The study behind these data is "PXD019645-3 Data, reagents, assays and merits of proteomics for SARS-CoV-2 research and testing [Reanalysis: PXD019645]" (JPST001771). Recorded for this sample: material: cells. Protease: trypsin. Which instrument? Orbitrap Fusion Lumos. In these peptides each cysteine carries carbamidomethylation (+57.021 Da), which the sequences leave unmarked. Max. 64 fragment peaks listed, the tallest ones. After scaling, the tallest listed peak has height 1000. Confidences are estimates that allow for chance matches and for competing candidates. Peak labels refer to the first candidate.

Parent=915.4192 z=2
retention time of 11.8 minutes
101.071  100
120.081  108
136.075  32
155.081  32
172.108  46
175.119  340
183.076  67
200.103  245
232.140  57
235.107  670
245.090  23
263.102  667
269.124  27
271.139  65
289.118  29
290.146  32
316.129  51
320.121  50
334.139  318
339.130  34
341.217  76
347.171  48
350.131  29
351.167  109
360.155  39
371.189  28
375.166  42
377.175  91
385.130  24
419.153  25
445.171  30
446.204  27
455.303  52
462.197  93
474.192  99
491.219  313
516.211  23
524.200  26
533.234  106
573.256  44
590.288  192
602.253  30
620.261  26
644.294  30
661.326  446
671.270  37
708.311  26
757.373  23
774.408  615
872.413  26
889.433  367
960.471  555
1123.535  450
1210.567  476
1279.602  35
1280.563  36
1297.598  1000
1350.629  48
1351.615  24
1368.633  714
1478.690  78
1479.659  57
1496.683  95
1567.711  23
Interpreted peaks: imm(Q) (101.071), imm(F) (120.081), imm(Y) (136.075), internal-AQ-CO (172.108), y1 (175.119), internal-AQ (200.103), a2 (235.107), b2-H2O (245.090), b2 (263.102), internal-AQA (271.139), y2 (290.146), b3-H2O (316.129), b3 (334.139), internal-FAQ (347.171), internal-YAD (350.131), internal-ADIA (371.189), y3 (377.175), b4-NH3 (445.171), b4 (462.197), y4-NH3 (474.192), y4 (491.219), b5-NH3 (516.211), b5 (533.234), y5-NH3 (573.256), y5 (590.288), b6-H2O (602.253), b6 (620.261), y6-NH3 (644.294), y6 (661.326), y7 (774.408), y8-NH3 (872.413), y8 (889.433), y9 (960.471), y10 (1123.535), y11 (1210.567), y12-NH3 (1280.563), y12 (1297.598), y13-H2O (1350.629), y13-NH3 (1351.615), y13 (1368.633), y14-H2O (1478.690), y14-NH3 (1479.659), y14 (1496.683)
Suggested sequence: DFAQASSYADIAVNSDR (prob. 0.99)
Modified residues: none
Theoretical neutral mass: 1828.8228 Da
Precursor mass error: +0.6 ppm
Bond coverage: 15 of 16
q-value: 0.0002